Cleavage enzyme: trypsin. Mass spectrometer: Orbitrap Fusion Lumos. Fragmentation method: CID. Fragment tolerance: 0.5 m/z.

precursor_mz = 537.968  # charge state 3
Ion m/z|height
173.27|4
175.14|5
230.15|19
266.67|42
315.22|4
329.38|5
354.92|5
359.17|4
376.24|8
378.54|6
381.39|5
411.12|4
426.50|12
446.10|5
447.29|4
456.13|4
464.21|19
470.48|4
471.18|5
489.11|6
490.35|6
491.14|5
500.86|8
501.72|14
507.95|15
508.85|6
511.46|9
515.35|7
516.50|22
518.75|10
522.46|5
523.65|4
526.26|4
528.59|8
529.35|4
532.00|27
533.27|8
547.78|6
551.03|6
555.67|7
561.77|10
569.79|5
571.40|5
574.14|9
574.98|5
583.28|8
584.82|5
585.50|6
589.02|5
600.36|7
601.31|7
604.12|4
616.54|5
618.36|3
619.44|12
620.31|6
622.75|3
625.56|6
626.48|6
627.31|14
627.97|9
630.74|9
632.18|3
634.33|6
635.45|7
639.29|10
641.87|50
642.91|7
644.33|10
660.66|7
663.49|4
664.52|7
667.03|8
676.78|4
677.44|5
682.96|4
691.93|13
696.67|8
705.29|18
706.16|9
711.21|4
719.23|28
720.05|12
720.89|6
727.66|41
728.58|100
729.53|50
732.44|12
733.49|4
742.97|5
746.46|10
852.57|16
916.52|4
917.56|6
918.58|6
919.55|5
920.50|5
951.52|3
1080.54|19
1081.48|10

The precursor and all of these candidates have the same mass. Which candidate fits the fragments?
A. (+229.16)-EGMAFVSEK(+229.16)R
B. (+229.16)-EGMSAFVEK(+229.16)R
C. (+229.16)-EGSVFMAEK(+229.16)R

Answer: B, (+229.16)-EGMSAFVEK(+229.16)R.

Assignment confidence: 98%
Annotation: 175.14 = y1; 266.67 = y2++; 359.17 = b1; 426.50 = b6++; 533.27 = y7++; 627.31 = y9++; 634.33 = b4; 644.33 = y3-NH3; 705.29 = b5; 706.16 = b5 M+1; 719.23 = b9++; 852.57 = b6; 951.52 = b7; 1080.54 = b8; 1081.48 = b8 M+1